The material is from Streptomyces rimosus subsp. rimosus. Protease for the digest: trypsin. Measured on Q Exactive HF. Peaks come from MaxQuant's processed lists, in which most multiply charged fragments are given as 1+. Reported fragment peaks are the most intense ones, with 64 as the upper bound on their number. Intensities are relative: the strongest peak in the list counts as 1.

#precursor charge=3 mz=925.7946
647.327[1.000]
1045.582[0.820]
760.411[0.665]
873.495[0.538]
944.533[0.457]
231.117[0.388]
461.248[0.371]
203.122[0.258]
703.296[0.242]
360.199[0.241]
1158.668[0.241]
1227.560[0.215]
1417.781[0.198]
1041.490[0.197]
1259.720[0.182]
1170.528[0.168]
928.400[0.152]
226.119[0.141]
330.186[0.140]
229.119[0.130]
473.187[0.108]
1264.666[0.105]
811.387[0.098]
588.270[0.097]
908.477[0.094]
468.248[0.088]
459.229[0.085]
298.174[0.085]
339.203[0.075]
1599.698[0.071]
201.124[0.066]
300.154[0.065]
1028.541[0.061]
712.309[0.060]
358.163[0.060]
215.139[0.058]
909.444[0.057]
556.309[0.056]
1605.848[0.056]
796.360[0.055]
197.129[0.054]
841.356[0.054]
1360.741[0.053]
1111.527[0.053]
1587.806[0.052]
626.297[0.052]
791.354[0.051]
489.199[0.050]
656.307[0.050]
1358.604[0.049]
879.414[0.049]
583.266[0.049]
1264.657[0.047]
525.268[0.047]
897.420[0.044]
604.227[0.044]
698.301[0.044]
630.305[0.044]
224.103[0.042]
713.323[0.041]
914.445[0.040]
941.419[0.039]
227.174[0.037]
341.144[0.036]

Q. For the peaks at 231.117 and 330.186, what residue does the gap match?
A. Observed difference: 99.069. Matching residue: valine (V). Residue mass: 99.068.

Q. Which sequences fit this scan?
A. VMVEEDPQLEGMGTTLTALLWTGQR
Assignment confidence: 99%

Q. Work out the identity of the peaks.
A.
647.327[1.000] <y5>
1045.582[0.820] <y9>
760.411[0.665] <y6>
873.495[0.538] <y7>
944.533[0.457] <y8>
231.117[0.388] <b2>
461.248[0.371] <y4>
203.122[0.258] <a2>
703.296[0.242] <b6>
360.199[0.241] <y3>
1158.668[0.241] <y10>
1227.560[0.215] <b11>
1417.781[0.198] <y13>
1041.490[0.197] <b9>
1259.720[0.182] <y11>
1170.528[0.168] <b10>
928.400[0.152] <b8>
226.119[0.141] <PQ internal>
330.186[0.140] <b3>
229.119[0.130] <VE internal>
473.187[0.108] <VEED internal>
1264.666[0.105] <unassigned>
811.387[0.098] <unassigned>
588.270[0.097] <b5>
908.477[0.094] <unassigned>
468.248[0.088] <PQLE internal>
459.229[0.085] <b4>
298.174[0.085] <unassigned>
339.203[0.075] <PQL internal>
1599.698[0.071] <b15-H2O>
201.124[0.066] <VE-CO internal>
300.154[0.065] <LEG internal>
1028.541[0.061] <unassigned>
712.309[0.060] <unassigned>
358.163[0.060] <VEE internal>
215.139[0.058] <TL internal>
909.444[0.057] <unassigned>
556.309[0.056] <unassigned>
1605.848[0.056] <y15>
796.360[0.055] <unassigned>
197.129[0.054] <TL-H2O internal>
841.356[0.054] <unassigned>
1360.741[0.053] <unassigned>
1111.527[0.053] <unassigned>
1587.806[0.052] <unassigned>
626.297[0.052] <unassigned>
791.354[0.051] <unassigned>
489.199[0.050] <MVEE internal>
656.307[0.050] <PQLEGM internal>
1358.604[0.049] <b12>
879.414[0.049] <unassigned>
583.266[0.049] <unassigned>
1264.657[0.047] <unassigned>
525.268[0.047] <PQLEG internal>
897.420[0.044] <unassigned>
604.227[0.044] <unassigned>
698.301[0.044] <unassigned>
630.305[0.044] <y5-NH3>
224.103[0.042] <unassigned>
713.323[0.041] <unassigned>
914.445[0.040] <unassigned>
941.419[0.039] <unassigned>
227.174[0.037] <LL internal>
341.144[0.036] <DPQ internal>

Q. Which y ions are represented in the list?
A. y3, y4, y5, y6, y7, y8, y9, y10, y11, y13 and y15.

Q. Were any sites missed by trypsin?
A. It has none.